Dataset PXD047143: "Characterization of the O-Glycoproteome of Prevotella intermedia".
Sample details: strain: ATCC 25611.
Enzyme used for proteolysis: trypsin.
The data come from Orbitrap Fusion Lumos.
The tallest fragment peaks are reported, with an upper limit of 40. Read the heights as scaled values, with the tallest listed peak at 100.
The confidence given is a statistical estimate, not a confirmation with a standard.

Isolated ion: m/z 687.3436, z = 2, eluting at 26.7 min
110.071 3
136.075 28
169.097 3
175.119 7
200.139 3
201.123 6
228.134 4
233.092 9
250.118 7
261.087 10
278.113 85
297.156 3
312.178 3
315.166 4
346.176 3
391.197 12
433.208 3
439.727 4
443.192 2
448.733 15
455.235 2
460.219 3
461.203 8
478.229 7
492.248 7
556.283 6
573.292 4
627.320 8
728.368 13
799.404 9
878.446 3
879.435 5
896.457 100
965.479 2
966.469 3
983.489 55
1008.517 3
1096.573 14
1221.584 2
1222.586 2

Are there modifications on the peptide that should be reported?
Yes. Present: methylation on E10.

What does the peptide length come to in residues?
The peptide has 12 residues.

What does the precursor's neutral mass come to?
Using (m/z − 1.00728) × 2, the mass is 1372.673 Da.

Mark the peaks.
110.071 (imm. H); 136.075 (imm. Y); 169.097 (internal PA); 175.119 (y1); 200.139 (internal NI-CO); 201.123 (internal IS); 228.134 (internal NI); 250.118 (a2); 261.087 (b2-NH3); 278.113 (b2); 297.156 (internal NIS-H2O); 312.178 (y2); 315.166 (internal NIS); 391.197 (b3); 439.727 (y8-H2O(2+)); 448.733 (y8(2+)); 455.235 (y3); 460.219 (b4-H2O); 461.203 (b4-NH3); 478.229 (b4); 492.248 (y9(2+)); 556.283 (y4); 627.320 (y5); 728.368 (y6); 799.404 (y7); 878.446 (y8-H2O); 879.435 (y8-NH3); 896.457 (y8); 965.479 (y9-H2O); 966.469 (y9-NH3); 983.489 (y9); 1096.573 (y10)

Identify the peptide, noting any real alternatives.
YNISPATATE[Methyl]HR
Match probability: 90%
Not ruled out: -

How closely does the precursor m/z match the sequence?
The theoretical value, m/z 687.3440, yields a relative error of -0.6 ppm.